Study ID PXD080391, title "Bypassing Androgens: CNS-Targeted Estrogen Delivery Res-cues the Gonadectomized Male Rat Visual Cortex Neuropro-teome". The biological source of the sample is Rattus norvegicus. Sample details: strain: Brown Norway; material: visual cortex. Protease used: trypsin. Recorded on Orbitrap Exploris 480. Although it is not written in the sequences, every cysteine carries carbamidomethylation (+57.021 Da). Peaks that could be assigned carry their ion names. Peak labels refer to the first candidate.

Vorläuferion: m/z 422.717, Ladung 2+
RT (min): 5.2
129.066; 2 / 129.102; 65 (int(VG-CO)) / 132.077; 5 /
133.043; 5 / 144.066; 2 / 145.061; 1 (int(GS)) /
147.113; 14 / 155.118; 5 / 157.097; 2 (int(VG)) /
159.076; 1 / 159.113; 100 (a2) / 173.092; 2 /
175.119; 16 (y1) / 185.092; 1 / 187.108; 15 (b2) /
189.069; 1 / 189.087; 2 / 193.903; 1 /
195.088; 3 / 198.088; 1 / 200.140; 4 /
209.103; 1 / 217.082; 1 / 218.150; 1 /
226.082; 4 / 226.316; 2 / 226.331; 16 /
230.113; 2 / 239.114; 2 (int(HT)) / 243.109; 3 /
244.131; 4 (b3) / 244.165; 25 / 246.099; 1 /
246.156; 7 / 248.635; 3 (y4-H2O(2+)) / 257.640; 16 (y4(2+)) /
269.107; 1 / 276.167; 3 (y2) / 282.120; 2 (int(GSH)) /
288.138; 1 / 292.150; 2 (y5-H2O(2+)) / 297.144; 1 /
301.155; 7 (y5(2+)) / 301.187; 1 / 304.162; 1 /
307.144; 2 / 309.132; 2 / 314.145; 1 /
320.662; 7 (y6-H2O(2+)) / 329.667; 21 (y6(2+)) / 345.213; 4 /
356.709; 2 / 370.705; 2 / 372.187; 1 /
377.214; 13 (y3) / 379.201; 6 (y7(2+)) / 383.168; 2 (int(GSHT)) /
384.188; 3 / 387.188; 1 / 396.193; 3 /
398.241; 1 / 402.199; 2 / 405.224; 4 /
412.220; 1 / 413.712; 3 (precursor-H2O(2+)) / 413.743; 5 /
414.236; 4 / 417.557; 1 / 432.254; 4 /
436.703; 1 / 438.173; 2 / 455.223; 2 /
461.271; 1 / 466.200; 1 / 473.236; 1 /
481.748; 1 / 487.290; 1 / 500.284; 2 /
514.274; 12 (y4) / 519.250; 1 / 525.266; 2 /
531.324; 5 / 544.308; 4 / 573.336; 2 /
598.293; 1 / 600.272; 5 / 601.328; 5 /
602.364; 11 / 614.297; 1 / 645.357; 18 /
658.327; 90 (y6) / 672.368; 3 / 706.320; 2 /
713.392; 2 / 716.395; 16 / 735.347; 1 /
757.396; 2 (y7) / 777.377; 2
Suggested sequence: SVGSHTTR
Est. probability: 0.99
PTMs: none | Formula: C33H57N13O13 | Theoretical neutral mass: 843.4199 Da | Matched intensity: 60% | Cleavages seen: 7 of 7 | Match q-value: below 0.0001 | From protein: CDC42 effector protein (Rho GTPase binding) 4 (Predicted), isoform CRA_a (Cdc42ep4, A0A8I5Y758) | Residues: 292-299 | Organism: Rattus norvegicus | Order not fixed by the main ion series: none
Further peaks fit a co-eluting peptide: KATGAATPK/2 at m/z 422.75, with 147.11 (y1), 200.14 (b2), 244.17 (y2), 301.19 (b3), 345.21 (y3), 487.29 (y5), 500.28 (b6), 544.31 (y6), 601.33 (b7), 645.36 (y7), 716.40 (y8)